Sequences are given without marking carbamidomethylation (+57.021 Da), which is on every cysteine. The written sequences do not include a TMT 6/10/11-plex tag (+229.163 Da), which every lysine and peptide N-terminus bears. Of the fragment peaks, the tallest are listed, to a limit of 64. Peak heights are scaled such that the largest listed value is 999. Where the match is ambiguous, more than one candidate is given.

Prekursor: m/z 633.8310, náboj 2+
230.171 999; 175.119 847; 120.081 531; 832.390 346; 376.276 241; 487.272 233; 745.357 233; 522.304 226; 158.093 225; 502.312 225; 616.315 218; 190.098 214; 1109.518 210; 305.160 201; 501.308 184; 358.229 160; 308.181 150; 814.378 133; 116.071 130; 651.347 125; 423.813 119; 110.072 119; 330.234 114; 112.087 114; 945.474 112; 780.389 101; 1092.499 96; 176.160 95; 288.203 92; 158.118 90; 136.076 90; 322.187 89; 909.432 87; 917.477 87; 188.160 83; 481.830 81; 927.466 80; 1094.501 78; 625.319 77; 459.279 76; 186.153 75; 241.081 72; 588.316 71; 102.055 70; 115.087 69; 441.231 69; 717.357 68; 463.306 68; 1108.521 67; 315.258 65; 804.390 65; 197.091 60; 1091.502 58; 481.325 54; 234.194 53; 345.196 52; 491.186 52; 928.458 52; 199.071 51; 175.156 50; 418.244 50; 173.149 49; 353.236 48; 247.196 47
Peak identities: 175.119 -> y1, 322.187 -> y2, 522.304 -> y4, 651.347 -> y5, 780.389 -> y6, 909.432 -> y7, 358.229 -> b1, 487.272 -> b2, 616.315 -> b3, 745.357 -> b4, 832.390 -> b5, 945.474 -> b6, 158.093 -> y1-NH3, 305.160 -> y2-NH3, 418.244 -> y3-NH3, 814.378 -> b5-H2O, 927.466 -> b6-H2O, 330.234 -> a1, 459.279 -> a2, 588.316 -> a3, 804.390 -> a5, 917.477 -> a6, 625.319 -> parent-NH3(2+), 102.055 -> imm. E, 112.087 -> imm. R-NH3, 120.081 -> imm. F, 230.171 -> intact tag
Possible peptides:
1) QEEESLFR, probability 0.99
Mods: only the fixed ones | Monoisotopic mass: 1265.6455 Da | Error: +1.6 ppm | Cleavages seen: 7 of 7 | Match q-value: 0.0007 | Stretches of unproven order: none

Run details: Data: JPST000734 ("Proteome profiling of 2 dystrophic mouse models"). The sample under study is from Mus musculus. The sample: strain: C57BL/6 background; material: tibialis anterior muscle; health: mixed: healthy and Duchenne muscular dystrophy models; time: 16 weeks of age; multiplexed genotypes: wild type, mdx, mdx52 (3 mice each); fraction: IEF fraction 30. Peptides were produced with trypsin as the protease. The instrument was Q Exactive, and the fragmentation method was HCD.